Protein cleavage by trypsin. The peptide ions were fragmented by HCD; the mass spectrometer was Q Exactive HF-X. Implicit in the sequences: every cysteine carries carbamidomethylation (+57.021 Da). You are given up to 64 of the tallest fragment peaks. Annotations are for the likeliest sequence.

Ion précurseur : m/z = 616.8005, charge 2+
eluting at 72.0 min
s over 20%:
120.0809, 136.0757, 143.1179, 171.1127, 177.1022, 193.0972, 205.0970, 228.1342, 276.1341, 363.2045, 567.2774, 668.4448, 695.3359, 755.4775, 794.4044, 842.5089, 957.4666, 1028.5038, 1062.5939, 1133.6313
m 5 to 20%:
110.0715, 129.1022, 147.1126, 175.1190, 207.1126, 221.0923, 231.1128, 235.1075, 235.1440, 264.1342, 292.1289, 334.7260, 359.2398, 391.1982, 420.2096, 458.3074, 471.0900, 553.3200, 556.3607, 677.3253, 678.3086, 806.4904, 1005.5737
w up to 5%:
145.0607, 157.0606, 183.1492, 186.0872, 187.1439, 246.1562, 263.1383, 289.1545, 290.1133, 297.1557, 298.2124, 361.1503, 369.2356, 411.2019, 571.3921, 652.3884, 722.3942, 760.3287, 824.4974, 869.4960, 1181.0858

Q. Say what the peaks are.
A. y1 +K (147.1126), y4 +GSE (420.2096), y5 +F (567.2774), y6 +Q (695.3359), y7 +V (794.4044), y8 +Y (957.4666), y9 +A (1028.5038), b2 +GF (205.0970), b3 +A (276.1341), y1-H2O (129.1022), y6-H2O (677.3253), y6-NH3 (678.3086), a2 (177.1022), FGS internal (292.1289), F immonium (120.0809), Y immonium (136.0757)

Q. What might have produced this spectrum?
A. {"GFAYVQFGSEK": "99%"}
Probably co-isolated: VAGYSSPIVALR (2+), giving b2 (171.1127), y1 (175.1190), b3 (228.1342), y3 (359.2398), b4 (391.1982), y4 (458.3074), y5 (571.3921), y6 (668.4448), y7 (755.4775), y8 (842.5089), y9 (1005.5737), y10 (1062.5939), y11 (1133.6313)